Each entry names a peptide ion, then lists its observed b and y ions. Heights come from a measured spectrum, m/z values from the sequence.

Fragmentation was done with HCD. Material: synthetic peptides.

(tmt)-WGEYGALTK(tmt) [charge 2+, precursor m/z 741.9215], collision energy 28
376.276 (73) [y1]
416.250 (82) [b1]
473.271 (23) [b2]
477.323 (63) [y2]
590.407 (45) [y3]
602.314 (100) [b3]
661.445 (24) [y4]
718.466 (79) [y5]
765.377 (53) [b4]
822.398 (22) [b5]
881.529 (74) [y6]
893.435 (40) [b6]
1006.520 (30) [b7]
1010.572 (18) [y7]
1067.593 (87) [y8]
1107.567 (26) [b8]

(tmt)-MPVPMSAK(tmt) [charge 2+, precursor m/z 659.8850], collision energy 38
361.211 (100) [b1]
376.276 (24) [y1]
381.723 (15) [y5++]
447.313 (13) [y2]
458.263 (17) [b2]
534.345 (26) [y3]
557.332 (31) [b3]
665.385 (9) [y4]
762.438 (85) [y5]
785.425 (3) [b5]
861.507 (4) [y6]
872.457 (2) [b6]
958.559 (36) [y7]

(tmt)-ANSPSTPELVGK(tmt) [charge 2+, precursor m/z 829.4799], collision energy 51
301.207 (100) [b1]
376.276 (19) [y1]
415.250 (87) [b2]
433.297 (49) [y2]
502.282 (49) [b3]
532.366 (17) [y3]
599.335 (2) [b4]
645.450 (7) [y4]
686.367 (13) [b5]
774.492 (2) [y5]
787.415 (6) [b6]
871.545 (4) [y6]
1013.510 (2) [b8]

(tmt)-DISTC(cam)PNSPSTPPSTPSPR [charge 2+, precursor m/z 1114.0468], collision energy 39
175.119 (5) [y1]
272.172 (8) [y2]
345.197 (100) [b1]
456.257 (27) [y4]
458.281 (37) [b2]
545.313 (38) [b3]
557.304 (6) [y5]
646.361 (32) [b4]
741.389 (11) [y7]
806.392 (43) [b5]
838.442 (70) [y8]
939.489 (11) [y9]
1017.487 (14) [b7]
1026.521 (6) [y10]
1104.519 (20) [b8]
1123.574 (37) [y11]
1210.606 (12) [y12]
1421.702 (45) [y14]
1581.733 (6) [y15]

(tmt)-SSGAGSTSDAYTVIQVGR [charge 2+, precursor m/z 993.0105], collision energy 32
175.119 (23) [y1]
232.140 (14) [y2]
317.202 (35) [b1]
331.209 (10) [y3]
404.234 (20) [b2]
459.267 (19) [y4]
461.256 (17) [b3]
532.293 (34) [b4]
572.352 (18) [y5]
589.314 (13) [b5]
671.420 (13) [y6]
676.346 (16) [b6]
772.468 (14) [y7]
777.394 (13) [b7]
864.426 (10) [b8]
935.531 (13) [y8]
979.453 (90) [b9]
1006.568 (100) [y9]
1050.490 (23) [b10]
1121.595 (9) [y10]
1208.627 (16) [y11]
1213.553 (18) [b11]
1309.675 (11) [y12]
1314.601 (15) [b12]
1396.707 (12) [y13]
1413.670 (21) [b13]
1453.728 (22) [y14]
1524.765 (5) [y15]
1526.754 (12) [b14]
1581.787 (15) [y16]
1668.819 (17) [y17]
1810.902 (4) [b17]

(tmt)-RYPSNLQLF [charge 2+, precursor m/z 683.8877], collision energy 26
166.086 (6) [y1]
279.170 (10) [y2]
386.271 (5) [b1]
407.229 (2) [y3]
424.235 (4) [b5++]
480.777 (7) [b6++]
544.806 (100) [b7++]
549.335 (5) [b2]
601.348 (90) [b8++]
818.441 (3) [y7]
847.462 (4) [b5]
960.546 (11) [b6]
981.504 (2) [y8]
1088.605 (18) [b7]

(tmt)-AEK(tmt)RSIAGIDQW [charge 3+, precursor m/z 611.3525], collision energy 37
205.097 (17) [y1]
301.207 (4) [b1]
430.250 (7) [b2]
472.308 (4) [b4++]
515.824 (4) [b5++]
572.366 (4) [b6++]
607.885 (7) [b7++]
636.395 (41) [b8++]
692.937 (13) [b9++]
750.451 (100) [b10++]
814.480 (17) [b11++]
1271.784 (2) [b8]

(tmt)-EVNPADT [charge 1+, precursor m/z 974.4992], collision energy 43
235.092 (1) [y2]
359.213 (100) [b1]
403.182 (12) [y4]
458.281 (57) [b2]
517.225 (2) [y5]
572.324 (87) [b3]
669.377 (9) [b4]
740.414 (8) [b5]
855.441 (22) [b6]

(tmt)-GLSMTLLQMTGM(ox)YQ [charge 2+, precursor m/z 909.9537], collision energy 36
147.076 (30) [y1]
287.192 (5) [b1]
310.140 (47) [y2]
400.276 (11) [b2]
457.175 (4) [y3]
487.308 (15) [b3]
618.348 (19) [b4]
719.396 (66) [b5]
832.480 (100) [b6]
945.564 (72) [b7]
1073.623 (49) [b8]
1204.663 (12) [b9]
1305.711 (5) [b10]
1362.732 (5) [b11]

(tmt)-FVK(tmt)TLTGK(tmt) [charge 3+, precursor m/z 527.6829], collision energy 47
376.276 (80) [y1]
377.239 (100) [b1]
417.286 (18) [b3++]
433.297 (69) [y2]
467.810 (20) [b4++]
476.307 (49) [b2]
524.352 (12) [b5++]
534.345 (79) [y3]
553.371 (22) [y6++]
574.876 (8) [b6++]
602.905 (7) [y7++]
647.429 (36) [y4]
748.477 (53) [y5]
833.565 (9) [b3]
1047.697 (8) [b5]

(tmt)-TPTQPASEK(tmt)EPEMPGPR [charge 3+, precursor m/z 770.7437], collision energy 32
175.119 (7) [y1]
272.172 (3) [y2]
329.193 (3) [y3]
331.218 (100) [b1]
392.195 (2) [y7++]
426.246 (22) [y4]
529.318 (6) [b3]
557.286 (44) [y5]
635.345 (23) [y9++]
657.377 (26) [b4]
699.903 (15) [b9++]
743.382 (10) [y11++]
764.425 (63) [b10++]
778.901 (2) [y12++]
783.382 (42) [y7]
812.951 (2) [b11++]
825.467 (3) [b6]
827.427 (38) [y13++]
877.472 (33) [b12++]
891.456 (4) [y14++]
912.424 (8) [y8]
941.980 (4) [y15++]
942.992 (20) [b13++]
990.507 (60) [y16++]
991.519 (23) [b14++]
1020.030 (4) [b15++]
1041.541 (12) [b8]
1068.556 (5) [b16++]
1269.682 (1) [y9]

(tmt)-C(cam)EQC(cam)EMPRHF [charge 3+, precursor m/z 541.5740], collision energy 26
166.086 (15) [y1]
278.653 (21) [y4++]
303.145 (5) [y2]
344.173 (9) [y5++]
390.201 (5) [b1]
408.695 (2) [y6++]
459.246 (4) [y3]
488.710 (10) [y7++]
519.243 (20) [b2]
552.739 (2) [y8++]
556.299 (100) [y4]
647.302 (38) [b3]
660.788 (24) [b8++]
687.340 (32) [y5]
729.318 (44) [b9++]
807.333 (10) [b4]
816.382 (22) [y6]
936.375 (30) [b5]
976.413 (12) [y7]
1067.416 (6) [b6]